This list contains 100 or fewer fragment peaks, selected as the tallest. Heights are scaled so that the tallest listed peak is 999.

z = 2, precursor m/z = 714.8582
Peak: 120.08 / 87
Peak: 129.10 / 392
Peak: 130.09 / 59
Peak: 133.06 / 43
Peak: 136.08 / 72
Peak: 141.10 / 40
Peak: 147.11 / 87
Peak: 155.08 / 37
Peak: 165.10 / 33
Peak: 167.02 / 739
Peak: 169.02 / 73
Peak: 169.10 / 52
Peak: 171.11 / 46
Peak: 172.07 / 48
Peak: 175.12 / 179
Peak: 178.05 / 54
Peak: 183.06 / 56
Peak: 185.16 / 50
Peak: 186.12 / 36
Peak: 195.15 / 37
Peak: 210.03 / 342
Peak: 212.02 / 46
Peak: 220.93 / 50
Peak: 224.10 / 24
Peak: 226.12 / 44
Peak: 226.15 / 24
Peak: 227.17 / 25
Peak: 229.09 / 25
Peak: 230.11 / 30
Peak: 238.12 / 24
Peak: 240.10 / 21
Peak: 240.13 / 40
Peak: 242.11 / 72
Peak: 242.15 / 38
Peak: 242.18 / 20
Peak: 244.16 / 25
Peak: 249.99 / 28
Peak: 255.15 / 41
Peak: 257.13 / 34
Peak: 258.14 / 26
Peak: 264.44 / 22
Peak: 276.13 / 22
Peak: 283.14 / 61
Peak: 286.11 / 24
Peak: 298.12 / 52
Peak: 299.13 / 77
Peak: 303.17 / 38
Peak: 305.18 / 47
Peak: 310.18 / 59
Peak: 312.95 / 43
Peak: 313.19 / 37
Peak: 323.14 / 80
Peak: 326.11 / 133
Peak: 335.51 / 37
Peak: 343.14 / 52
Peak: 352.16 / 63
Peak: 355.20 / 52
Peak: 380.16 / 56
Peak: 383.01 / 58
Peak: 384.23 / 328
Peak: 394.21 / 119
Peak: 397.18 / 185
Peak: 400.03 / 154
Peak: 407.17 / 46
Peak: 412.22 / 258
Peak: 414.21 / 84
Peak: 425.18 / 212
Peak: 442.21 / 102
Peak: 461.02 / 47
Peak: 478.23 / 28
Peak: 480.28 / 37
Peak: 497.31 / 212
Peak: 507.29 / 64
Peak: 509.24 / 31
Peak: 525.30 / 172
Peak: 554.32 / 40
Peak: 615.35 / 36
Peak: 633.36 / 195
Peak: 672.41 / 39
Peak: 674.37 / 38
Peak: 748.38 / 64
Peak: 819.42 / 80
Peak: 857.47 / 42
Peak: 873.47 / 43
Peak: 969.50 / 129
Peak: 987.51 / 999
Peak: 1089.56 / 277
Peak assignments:
147.11 → y_1
305.18 → y_3
633.36 → y_6
748.38 → y_7
819.42 → y_8
987.51 → y_10
172.07 → b_3
229.09 → b_4
343.14 → b_5
442.21 → b_6
129.10 → y_1-H2O
130.09 → y_1-NH3
615.35 → y_6-H2O
969.50 → y_10-H2O
326.11 → b_5-NH3
425.18 → b_6-NH3
414.21 → a_6
240.13 → internal PAA
286.11 → internal GGGN
What it could be:
1) GGGGNVPAADNTLGTK | firm, 99%
PTMs: none
Error: +1.0 ppm
Backbone bonds with an ion: 9 of 15
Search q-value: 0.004
Taxon: Candidatus Methylomirabilis

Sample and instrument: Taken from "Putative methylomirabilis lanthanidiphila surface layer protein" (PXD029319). The sample derives from Candidatus Methylomirabilis lanthanidiphila. Conditions of this sample: material: enriched S-layer patches from bioreactor enrichment culture; medium: nitrite mineral medium with methane; extract: S-layer enrichment (SDS boiling, ultracentrifugation). Enzymatic digestion was performed using trypsin. Which instrument? Q Exactive.